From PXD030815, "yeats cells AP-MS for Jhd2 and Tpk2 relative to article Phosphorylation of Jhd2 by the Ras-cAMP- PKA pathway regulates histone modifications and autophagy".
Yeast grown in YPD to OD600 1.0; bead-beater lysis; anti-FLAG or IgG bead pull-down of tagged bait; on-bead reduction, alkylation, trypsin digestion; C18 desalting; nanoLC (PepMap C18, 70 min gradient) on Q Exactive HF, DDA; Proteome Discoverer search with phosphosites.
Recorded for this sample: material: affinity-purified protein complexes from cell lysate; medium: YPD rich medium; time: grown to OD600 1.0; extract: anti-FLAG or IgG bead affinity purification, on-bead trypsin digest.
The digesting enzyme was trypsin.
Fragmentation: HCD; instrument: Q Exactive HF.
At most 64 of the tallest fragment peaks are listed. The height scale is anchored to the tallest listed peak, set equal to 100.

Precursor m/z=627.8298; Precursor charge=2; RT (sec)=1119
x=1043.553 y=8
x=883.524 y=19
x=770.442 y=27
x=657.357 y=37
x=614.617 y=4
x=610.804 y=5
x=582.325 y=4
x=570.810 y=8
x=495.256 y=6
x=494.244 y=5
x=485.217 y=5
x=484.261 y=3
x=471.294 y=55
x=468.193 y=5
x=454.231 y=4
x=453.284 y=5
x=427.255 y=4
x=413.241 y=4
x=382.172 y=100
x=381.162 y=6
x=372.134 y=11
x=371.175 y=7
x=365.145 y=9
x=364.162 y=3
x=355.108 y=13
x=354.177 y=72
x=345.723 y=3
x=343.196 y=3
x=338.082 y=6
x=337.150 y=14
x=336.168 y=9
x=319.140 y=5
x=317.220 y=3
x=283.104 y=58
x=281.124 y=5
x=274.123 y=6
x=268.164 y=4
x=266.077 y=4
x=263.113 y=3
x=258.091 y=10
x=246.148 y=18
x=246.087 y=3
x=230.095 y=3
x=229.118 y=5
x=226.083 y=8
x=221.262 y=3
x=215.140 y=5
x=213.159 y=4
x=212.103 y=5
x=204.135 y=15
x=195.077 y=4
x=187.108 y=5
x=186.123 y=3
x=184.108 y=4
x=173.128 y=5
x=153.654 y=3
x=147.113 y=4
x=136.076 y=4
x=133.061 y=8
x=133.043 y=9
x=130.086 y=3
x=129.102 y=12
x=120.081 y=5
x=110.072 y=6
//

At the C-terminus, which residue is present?
Lysine (K).

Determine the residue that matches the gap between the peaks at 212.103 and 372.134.
Delta = 160.031; match: cysteine (C) with carbamidomethylation (residue mass 160.031).

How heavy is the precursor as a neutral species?
The calculation (m/z − 1.00728) × 2 returns 1253.645 Da.

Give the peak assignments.
y(1) 147.113; y(2) 204.135; y(3) 317.220; y(5) 471.294; y(7) 657.357; y(8) 770.442; y(9) 883.524; y(10) 1043.553; y(11)++ 570.810; b(2) 212.103; b(3) 372.134; b(4) 485.217; y(1)-H2O 129.102; y(1)-NH3 130.086; y(2)-H2O 186.123; y(2)-NH3 187.108; y(6)-H2O 582.325; b(2)-NH3 195.077; b(3)-NH3 355.108; b(4)-NH3 468.193; a(2) 184.108; int(PGI) 268.164; int(PC[Carbamidomethyl]L) 371.175; int(LIGE) 413.241; int(PC[Carbamidomethyl]LI) 484.261; Imm-C(cam) 133.043

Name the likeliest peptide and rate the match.
- NPC[Carbamidomethyl]LIGEPGIGK	99%

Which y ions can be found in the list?
y1, y2, y3, y5, y7, y8, y9, y10 and y11.

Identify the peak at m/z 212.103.
m/z 212.103 corresponds to b(2), i.e. the first 2 residues (NP), charge 1+.